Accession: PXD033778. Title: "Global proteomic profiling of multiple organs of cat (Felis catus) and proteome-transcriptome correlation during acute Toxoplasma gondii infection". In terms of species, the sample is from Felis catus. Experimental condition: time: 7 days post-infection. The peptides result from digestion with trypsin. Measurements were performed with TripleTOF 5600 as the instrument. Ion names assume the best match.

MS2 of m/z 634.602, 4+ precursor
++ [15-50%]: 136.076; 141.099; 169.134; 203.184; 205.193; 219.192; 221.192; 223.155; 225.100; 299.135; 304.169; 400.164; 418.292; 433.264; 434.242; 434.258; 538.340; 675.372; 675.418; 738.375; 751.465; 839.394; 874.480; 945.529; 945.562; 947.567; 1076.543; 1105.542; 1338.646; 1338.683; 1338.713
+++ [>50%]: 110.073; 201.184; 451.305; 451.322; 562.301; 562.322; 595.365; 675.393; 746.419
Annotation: imm. H = 110.07, internal FDH = 400.16, b1+ = 434.26, y1+ = 451.32, y2+ = 538.34, b2+ = 562.32, y3+ = 595.37, b3+ = 675.39, b10++ = 738.38, y5+ = 751.47, b5+ = 874.48, b6+ = 945.53, y7+ = 947.57, b9+ = 1338.68
Ranking: {"[+304.2054]-EQLAQAMFDHIPVGVGSK[+304.2054]": "99%"}
Formula: C99[13C]14H183N29[15N]2O32S
Calculated monoisotopic mass: 2534.3777 Da
Explained intensity: 43%
Cleavages seen: 12 of 17
Taxon: Felis catus
Measured neutral mass: 2534.379 Da